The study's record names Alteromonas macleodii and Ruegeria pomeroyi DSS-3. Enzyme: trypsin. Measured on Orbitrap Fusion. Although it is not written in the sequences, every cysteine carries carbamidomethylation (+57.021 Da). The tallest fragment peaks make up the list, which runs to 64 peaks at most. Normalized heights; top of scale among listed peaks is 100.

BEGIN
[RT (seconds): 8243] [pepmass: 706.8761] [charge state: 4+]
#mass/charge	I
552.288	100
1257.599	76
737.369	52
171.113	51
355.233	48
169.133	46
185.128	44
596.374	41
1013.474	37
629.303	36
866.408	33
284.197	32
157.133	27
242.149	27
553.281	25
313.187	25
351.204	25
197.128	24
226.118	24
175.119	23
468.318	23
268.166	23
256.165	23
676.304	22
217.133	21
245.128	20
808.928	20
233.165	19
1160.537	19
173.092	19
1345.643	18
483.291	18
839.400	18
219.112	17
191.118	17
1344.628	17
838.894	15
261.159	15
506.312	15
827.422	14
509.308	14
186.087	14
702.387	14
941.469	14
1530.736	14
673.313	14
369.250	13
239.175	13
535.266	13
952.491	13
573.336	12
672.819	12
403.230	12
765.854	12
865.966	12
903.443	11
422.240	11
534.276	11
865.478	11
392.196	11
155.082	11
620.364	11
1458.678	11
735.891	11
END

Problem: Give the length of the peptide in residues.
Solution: 27 residues in total.

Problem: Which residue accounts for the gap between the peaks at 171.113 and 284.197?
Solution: Observed 113.084, residue mass 113.084, matched to leucine or isoleucine (L/I).

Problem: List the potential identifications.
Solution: VAIALQPVATALFANSPFFEGQPNGHK (confident)

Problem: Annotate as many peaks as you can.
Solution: 155.082 = internal AT-H2O | 157.133 = internal AI-CO | 169.133 = internal PV-CO | 171.113 = b(2) | 173.092 = internal AT | 185.128 = internal AI | 186.087 = internal AN | 191.118 = internal FA-CO | 197.128 = internal PV | 217.133 = internal PF-CO | 219.112 = internal FA | 226.118 = internal QP | 233.165 = internal LF-CO | 242.149 = internal LQ | 245.128 = internal PF | 256.165 = internal AIA | 261.159 = internal LF | 268.166 = internal PVA | 284.197 = b(3) | 313.187 = internal ALQ | 355.233 = b(4) | 369.250 = internal AIAL | 392.196 = internal PFF | 403.230 = internal ALFA | 468.318 = b(5) | 535.266 = y(5)-NH3 | 552.288 = y(5) | 596.374 = b(6) | 629.303 = y(11) 2+ | 672.819 = y(12) 2+ | 737.369 = y(7) | 838.894 = y(15) 2+ | 839.400 = y(15) 2+ iso1 | 866.408 = y(8) | 1013.474 = y(9) | 1160.537 = y(10) | 1257.599 = y(11) | 1344.628 = y(12) | 1345.643 = y(12) iso1 | 1458.678 = y(13)

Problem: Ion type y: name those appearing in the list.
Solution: y5, y7, y8, y9, y10, y11, y12, y13 and y15.

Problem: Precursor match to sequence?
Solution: The theoretical m/z is 706.8750, which gives an error of +1.6 ppm.